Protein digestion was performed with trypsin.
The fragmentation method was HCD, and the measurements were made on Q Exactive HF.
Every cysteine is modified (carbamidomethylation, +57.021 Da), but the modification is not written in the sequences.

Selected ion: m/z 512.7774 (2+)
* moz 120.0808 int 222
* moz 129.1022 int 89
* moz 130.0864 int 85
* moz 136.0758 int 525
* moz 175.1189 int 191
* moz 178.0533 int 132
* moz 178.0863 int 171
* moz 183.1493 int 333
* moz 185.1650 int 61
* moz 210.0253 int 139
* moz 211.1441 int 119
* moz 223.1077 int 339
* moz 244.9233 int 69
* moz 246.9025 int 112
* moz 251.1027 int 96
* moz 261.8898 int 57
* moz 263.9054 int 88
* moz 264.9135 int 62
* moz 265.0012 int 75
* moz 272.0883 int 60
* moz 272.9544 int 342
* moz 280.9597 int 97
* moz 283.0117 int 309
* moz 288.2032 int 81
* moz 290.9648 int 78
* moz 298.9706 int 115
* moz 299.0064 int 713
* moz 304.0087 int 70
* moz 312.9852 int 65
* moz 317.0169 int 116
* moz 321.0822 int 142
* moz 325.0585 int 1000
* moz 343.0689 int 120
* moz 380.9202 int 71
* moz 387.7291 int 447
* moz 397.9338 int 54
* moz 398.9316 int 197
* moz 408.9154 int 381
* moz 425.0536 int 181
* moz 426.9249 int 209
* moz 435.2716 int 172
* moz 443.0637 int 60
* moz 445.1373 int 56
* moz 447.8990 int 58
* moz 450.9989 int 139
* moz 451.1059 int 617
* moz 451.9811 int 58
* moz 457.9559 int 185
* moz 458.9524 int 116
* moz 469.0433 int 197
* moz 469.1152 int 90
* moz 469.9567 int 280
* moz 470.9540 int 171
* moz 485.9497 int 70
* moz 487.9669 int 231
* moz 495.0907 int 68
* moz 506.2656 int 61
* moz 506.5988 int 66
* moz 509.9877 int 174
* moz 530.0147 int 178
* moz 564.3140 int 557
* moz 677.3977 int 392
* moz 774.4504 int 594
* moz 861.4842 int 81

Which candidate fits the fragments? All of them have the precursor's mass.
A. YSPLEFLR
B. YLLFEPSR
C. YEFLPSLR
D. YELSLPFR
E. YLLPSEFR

Option A. The counts of b and y ions that match are 9 for A, 2 for B, 3 for C, 2 for D and 2 for E.

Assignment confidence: 0.99
Fragment annotation: {"120.08": "immonium F", "136.08": "immonium Y", "175.12": "y1", "223.11": "a2", "251.10": "b2", "288.20": "y2", "387.73": "y6++", "435.27": "y3", "564.31": "y4", "677.40": "y5", "774.45": "y6", "861.48": "y7"}